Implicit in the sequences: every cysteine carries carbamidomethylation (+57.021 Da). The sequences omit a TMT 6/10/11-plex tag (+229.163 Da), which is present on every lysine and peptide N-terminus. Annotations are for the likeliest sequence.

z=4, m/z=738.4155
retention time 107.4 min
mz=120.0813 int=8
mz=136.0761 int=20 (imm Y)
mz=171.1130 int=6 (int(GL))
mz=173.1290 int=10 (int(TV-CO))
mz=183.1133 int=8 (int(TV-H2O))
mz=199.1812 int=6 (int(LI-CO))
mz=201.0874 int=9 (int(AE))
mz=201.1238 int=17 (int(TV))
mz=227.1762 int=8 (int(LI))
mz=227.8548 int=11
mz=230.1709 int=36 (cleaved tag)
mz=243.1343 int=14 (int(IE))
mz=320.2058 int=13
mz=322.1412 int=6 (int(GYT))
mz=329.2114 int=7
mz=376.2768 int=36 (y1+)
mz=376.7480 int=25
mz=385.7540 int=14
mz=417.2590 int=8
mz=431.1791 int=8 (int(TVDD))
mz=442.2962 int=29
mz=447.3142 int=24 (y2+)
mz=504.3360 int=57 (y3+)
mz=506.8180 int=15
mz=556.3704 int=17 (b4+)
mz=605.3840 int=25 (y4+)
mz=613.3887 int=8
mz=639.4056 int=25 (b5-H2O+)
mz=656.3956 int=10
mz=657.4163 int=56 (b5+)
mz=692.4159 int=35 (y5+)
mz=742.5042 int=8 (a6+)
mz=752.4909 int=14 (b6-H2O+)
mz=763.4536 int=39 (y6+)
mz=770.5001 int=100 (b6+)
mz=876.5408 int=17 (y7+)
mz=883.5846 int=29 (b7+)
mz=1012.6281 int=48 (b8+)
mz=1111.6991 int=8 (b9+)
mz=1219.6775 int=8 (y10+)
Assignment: GVGLTLIEVAEGYTVDDIIASTGAK
Probability correct: 99%
Next best: none in contention
Modified residues: only the fixed ones | Chemical formula: C126[13C]8H222N28[15N]2O43 | Monoisotopic mass: 2949.6316 Da | Cleavages seen: 14 of 24 | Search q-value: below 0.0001 | Order not shown by the fragments: G1-L4, A10-V15, D16-I18

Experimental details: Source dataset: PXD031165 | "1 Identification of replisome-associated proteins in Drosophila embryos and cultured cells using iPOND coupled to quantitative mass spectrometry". The material is from Drosophila melanogaster. iPOND (isolation of proteins on nascent DNA) coupled to TMT quantitative proteomics was used to identify replication fork-associated proteins in post-MZT Drosophila embryos and cultured S2 cells. EdU pulse-labelled samples were compared with thymidine chase controls across biological replicates multiplexed in one TMT experiment per system. Sample details: extract: iPOND streptavidin pull-down of EdU-labelled nascent chromatin; multiplexed conditions: EdU pulse and thymidine chase replicates. Digestion protease: trypsin. The experiment used HCD for fragmentation.